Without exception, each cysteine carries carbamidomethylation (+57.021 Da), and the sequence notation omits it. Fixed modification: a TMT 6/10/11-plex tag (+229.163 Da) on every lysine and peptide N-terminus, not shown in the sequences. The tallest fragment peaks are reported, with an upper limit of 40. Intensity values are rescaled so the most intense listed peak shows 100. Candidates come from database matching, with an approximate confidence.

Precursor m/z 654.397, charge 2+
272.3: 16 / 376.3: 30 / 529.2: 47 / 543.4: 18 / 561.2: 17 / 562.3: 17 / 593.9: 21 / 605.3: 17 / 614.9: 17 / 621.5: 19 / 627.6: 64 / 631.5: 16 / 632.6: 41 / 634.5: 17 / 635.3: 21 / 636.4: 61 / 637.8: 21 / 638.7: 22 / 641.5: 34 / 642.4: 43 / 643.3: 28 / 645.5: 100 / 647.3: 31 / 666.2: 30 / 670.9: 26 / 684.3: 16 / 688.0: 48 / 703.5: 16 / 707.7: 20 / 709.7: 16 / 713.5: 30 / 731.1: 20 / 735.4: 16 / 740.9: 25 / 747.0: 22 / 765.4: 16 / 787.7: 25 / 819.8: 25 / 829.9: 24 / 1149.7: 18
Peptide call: SLLVGFSLSR, low
Measured neutral mass: 1306.779 Da
What each peak is:
- 543.4: b3
- 642.4: b4
- 645.5: precursor-H2O(2+)
- 666.2: y6
- 765.4: y7

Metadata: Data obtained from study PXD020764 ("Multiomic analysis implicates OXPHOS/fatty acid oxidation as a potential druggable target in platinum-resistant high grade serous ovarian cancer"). The sample was taken from Homo sapiens. Cell lysates digested, acetyl-lysine peptides enriched with an antibody, TMT-10plex labelled with a pooled bridge channel, analysed by LC-MS/MS on an Orbitrap Fusion. Sample conditions: material: cells; health: high grade serous ovarian cancer; extract: acetyl-lysine peptide enrichment (acetylome); multiplexed conditions: cell line pairs (platinum-sensitive and resistant), carboplatin 8 h, 24 h or vehicle, plus bridge channel. The proteins underwent trypsin digestion. The mass spectrometer used was Orbitrap Fusion, with CID as the fragmentation method. Fragment masses are of low resolution, good to about 0.5 m/z.